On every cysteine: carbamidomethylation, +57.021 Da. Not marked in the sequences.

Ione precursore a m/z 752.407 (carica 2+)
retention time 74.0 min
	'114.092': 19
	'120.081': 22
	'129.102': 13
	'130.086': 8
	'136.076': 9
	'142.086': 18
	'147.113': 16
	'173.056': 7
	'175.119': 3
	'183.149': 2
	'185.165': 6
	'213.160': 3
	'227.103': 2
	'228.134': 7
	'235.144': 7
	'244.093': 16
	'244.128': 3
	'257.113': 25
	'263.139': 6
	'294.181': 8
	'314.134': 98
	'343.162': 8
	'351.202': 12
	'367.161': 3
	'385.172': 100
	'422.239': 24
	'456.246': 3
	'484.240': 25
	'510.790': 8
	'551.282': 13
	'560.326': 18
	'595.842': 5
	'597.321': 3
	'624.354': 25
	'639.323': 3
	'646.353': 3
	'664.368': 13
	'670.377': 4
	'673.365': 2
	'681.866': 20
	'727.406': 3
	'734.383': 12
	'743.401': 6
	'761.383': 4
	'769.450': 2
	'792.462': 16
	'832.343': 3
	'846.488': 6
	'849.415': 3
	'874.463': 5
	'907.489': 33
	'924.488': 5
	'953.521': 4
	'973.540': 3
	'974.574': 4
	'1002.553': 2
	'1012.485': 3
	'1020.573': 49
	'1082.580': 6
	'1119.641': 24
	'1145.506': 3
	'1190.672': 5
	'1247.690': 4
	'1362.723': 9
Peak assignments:
  114.092 a1
  120.081 Imm-F
  129.102 y1-H2O
  130.086 y1-NH3
  142.086 b1
  147.113 y1
  173.056 internal DG
  185.165 internal VL-CO
  213.160 internal VL
  228.134 internal GAV
  244.093 internal DGA
  244.128 internal DK
  257.113 b2
  294.181 y2
  314.134 b3
  343.162 internal DGAV
  351.202 y3
  367.161 b4-H2O
  385.172 b4
  422.239 y4
  456.246 a5
  484.240 b5
  510.790 y9²⁺
  551.282 y5
  560.326 y10²⁺
  595.842 y11²⁺
  597.321 b6
  624.354 y12²⁺
  646.353 y6-H2O
  664.368 y6
  681.866 y13²⁺
  743.401 parent-H2O²⁺
  792.462 y7
  907.489 y8
  953.521 b9
  1002.553 y9-H2O
  1020.573 y9
  1082.580 b10
  1119.641 y10
  1190.672 y11
  1247.690 y12
  1362.723 y13
Best candidate: [+42.0106]-VDGAVLDKLEAGFK, probability 0.99
Explained intensity: 89%; Bond coverage: 13 of 13; Protein's organism: Psylliodes chrysocephalus; Residues the ladder does not order: none

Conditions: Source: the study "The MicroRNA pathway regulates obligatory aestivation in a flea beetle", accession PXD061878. Species sampled: Psylliodes chrysocephalus. Experimental condition: material: whole body, adult females (pool of 4). The proteins had been digested by trypsin. Instrument: Q Exactive; fragmentation: HCD.